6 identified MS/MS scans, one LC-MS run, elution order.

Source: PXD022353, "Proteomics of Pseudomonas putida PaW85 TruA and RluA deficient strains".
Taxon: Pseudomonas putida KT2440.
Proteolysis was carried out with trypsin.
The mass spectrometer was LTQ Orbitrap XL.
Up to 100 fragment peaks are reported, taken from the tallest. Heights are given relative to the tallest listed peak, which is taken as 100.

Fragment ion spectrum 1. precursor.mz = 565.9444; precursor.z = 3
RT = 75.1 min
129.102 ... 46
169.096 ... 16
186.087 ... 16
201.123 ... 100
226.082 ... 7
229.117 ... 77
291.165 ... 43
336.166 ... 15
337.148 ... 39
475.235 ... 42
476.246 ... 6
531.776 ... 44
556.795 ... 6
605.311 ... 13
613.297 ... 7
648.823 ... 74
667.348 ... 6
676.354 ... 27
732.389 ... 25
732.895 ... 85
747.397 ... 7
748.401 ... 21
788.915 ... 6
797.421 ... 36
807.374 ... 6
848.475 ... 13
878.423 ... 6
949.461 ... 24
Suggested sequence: ENGVSFIAAGHHATER
Confidence in the match: 99%
Elemental formula: C72H110N24O24
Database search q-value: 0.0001
Taxon: Pseudomonas putida
Peak labels: 226.08 (b2-H2O); 475.24 (y9++); 476.25 (y4); 531.78 (y10++); 605.31 (y11++); 613.30 (y5); 648.82 (y12++); 807.37 (y7); 878.42 (y8); 949.46 (y9)

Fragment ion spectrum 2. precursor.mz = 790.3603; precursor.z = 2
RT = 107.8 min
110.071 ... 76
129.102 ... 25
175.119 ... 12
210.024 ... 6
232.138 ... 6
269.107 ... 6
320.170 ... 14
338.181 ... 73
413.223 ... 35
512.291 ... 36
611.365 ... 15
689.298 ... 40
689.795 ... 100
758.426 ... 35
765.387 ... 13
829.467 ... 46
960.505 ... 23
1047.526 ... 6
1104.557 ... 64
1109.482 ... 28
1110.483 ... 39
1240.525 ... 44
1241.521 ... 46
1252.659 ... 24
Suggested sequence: SSDGEGSMAFVVTHR
Confidence in the match: 99%
Elemental formula: C65H102N20O24S
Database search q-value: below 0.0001
Taxon: Pseudomonas putida
Peak labels: 110.07 (imm H); 175.12 (y1); 413.22 (y3); 512.29 (y4); 611.37 (y5); 758.43 (y6); 829.47 (y7); 960.51 (y8); 1047.53 (y9); 1104.56 (y10)
Likely interfering peptide: SLHMDNDAVSFEGR (2+, m/z 789.35): 232.14 (y2); 338.18 (b3); 765.39 (y7); 1109.48 (y10); 1240.53 (y11)

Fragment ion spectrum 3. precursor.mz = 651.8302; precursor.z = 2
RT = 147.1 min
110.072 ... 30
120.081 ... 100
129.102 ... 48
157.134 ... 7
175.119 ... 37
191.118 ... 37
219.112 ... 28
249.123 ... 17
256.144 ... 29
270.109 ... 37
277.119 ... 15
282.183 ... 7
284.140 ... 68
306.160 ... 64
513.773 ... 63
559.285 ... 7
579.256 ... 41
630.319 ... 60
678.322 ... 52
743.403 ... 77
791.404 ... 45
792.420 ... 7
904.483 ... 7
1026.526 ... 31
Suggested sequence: FEPWLASEPAR
Confidence in the match: 99%
Elemental formula: C61H87N15O17
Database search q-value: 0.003
Taxon: Pseudomonas putida
Peak labels: 120.08 (imm F); 175.12 (y1); 249.12 (a2); 256.14 (int. PW-CO); 277.12 (b2); 284.14 (int. PW); 513.77 (y9++); 559.29 (y5); 630.32 (y6); 743.40 (y7); 1026.53 (y9)

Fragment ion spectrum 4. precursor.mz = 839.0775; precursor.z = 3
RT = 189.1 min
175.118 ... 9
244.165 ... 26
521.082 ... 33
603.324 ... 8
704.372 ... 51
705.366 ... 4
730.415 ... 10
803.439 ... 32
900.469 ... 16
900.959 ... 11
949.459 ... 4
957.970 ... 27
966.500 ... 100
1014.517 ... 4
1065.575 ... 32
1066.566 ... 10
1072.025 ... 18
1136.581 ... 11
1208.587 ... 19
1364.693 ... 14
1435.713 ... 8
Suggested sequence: VGSEDIDGLGHANNAVYVTWLER
Confidence in the match: 99%
Elemental formula: C110H167N31O37
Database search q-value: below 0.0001
Taxon: Pseudomonas putida
Peak labels: 175.12 (y1); 603.32 (y4); 704.37 (y5); 803.44 (y6); 900.47 (y16++); 949.46 (y17-NH3++); 957.97 (y17++); 966.50 (y7); 1014.52 (y18++); 1065.58 (y8); 1072.03 (y19++); 1208.59 (y22++); 1364.69 (y11); 1435.71 (y12)

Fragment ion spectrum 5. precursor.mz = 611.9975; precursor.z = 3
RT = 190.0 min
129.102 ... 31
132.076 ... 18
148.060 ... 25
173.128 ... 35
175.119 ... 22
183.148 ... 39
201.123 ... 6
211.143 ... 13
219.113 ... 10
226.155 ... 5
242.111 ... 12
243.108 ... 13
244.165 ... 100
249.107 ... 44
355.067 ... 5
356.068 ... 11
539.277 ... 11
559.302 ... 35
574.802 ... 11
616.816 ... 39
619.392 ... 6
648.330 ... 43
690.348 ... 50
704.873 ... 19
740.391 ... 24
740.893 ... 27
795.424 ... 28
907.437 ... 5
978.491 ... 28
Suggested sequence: SGPLALFAVADTVKDSSR
Confidence in the match: 99%
Elemental formula: C80H132N22O27
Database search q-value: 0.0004
Taxon: Pseudomonas putida
Peak labels: 175.12 (y1); 242.11 (b3); 539.28 (y10++); 574.80 (y11++); 648.33 (y12++); 704.87 (y13++); 740.39 (y14++); 740.89 (y14++ isotope); 907.44 (y8); 978.49 (y9)

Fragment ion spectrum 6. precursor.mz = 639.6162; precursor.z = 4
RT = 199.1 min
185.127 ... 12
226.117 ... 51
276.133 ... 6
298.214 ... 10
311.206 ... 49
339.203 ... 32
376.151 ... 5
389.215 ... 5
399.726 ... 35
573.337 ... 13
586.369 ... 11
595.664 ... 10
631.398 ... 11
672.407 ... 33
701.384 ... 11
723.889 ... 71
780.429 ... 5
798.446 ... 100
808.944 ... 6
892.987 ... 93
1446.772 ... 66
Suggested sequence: ALLFQVVPAGLPYDVVNQPMKKK
Confidence in the match: 90%
Elemental formula: C120H195N29O30S
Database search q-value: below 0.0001
Taxon: Pseudomonas putida
Peak labels: 185.13 (b2); 226.12 (int. QP); 276.13 (int. FQ); 298.21 (b3); 339.20 (int. PAGL); 376.15 (int. PYD); 389.22 (int. LFQ); 573.34 (b5); 595.66 (y16+++); 631.40 (y5); 672.41 (b6); 723.89 (y12++); 780.43 (y13++); 808.94 (y14++); 892.99 (y16++); 1446.77 (y12)